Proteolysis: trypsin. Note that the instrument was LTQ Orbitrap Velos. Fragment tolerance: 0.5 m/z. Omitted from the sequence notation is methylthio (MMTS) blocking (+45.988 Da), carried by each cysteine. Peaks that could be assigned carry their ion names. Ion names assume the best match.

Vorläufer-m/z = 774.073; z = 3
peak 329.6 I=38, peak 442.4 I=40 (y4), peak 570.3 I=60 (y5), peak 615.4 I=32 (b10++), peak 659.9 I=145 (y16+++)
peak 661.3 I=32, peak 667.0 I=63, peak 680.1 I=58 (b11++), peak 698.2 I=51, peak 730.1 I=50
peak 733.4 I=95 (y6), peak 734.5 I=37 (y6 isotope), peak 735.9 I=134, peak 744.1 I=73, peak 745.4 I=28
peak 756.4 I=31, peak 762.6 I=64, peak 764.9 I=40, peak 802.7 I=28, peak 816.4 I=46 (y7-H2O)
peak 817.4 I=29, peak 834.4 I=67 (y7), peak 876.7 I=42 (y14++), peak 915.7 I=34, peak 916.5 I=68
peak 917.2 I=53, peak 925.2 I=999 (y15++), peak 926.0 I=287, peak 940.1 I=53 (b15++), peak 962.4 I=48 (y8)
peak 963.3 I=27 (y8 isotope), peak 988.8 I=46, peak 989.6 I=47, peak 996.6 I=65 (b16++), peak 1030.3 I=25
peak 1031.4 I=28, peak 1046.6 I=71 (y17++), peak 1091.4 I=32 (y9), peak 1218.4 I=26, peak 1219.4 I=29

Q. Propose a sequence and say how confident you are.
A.
1. DLDKPFRFPIEQTYQIPGR, 0.99

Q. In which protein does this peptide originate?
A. Elongation factor Tu (BEMITA_LOCUS9145, A0A9P0F3I3), residues 259 to 277.